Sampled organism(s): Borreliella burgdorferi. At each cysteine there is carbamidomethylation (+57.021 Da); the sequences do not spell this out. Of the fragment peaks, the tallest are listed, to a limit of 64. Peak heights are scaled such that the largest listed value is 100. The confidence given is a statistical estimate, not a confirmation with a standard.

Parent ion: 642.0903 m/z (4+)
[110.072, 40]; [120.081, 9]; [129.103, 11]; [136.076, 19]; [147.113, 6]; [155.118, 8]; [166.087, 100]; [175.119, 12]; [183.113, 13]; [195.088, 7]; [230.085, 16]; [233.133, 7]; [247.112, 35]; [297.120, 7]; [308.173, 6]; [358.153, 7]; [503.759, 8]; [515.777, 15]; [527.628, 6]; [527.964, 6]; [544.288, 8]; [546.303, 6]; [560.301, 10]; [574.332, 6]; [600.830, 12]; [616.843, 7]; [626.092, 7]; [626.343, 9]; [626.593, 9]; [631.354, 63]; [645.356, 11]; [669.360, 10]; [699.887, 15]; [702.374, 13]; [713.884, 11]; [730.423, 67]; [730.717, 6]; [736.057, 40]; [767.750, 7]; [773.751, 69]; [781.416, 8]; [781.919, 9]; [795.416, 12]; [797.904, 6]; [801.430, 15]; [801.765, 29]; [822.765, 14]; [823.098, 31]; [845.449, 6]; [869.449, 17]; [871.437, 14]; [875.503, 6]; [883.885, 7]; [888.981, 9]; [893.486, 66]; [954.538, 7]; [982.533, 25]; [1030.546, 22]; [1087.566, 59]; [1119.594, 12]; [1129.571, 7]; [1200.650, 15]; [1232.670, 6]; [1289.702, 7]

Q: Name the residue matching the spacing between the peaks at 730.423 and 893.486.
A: Delta = 163.063; match: tyrosine (Y) (residue mass 163.063).

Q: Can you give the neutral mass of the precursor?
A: 2564.332 Da. Working: subtract the proton mass 1.00728 from the m/z, then multiply by 4.

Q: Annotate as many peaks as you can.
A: 175.119 = y1 | 574.332 = y5 | 631.354 = y6 | 730.423 = y7 | 893.486 = y8 | 1030.546 = y9 | 515.777 = y9 2+ | 1087.566 = y10 | 544.288 = y10 2+ | 1200.650 = y11 | 600.830 = y11 2+ | 669.360 = y12 2+ | 888.981 = y17 2+ | 702.374 = y20 3+ | 736.057 = y21 3+ | 773.751 = y22 3+ | 822.765 = y23 3+ | 247.112 = b2 | 781.416 = y15-NH3 2+ | 183.113 = b2-CH4SO | 626.092 = prec-CH4SO 4+ | 195.088 = internal-GH | 308.173 = internal-HLG | 358.153 = internal-GHY | 110.072 = Imm-H | 136.076 = Imm-Y | 626.343 = prec-CH4SO 4+ isotope | 626.593 = prec-CH4SO 4+ 2nd isotope | 781.919 = y15-NH3 2+ isotope | 823.098 = y23 3+ isotope

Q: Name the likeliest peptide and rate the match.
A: VM[Oxidation]LTGDRPTGALHLGHYVGSVVNR
Est. probability: 0.99
Also possible: -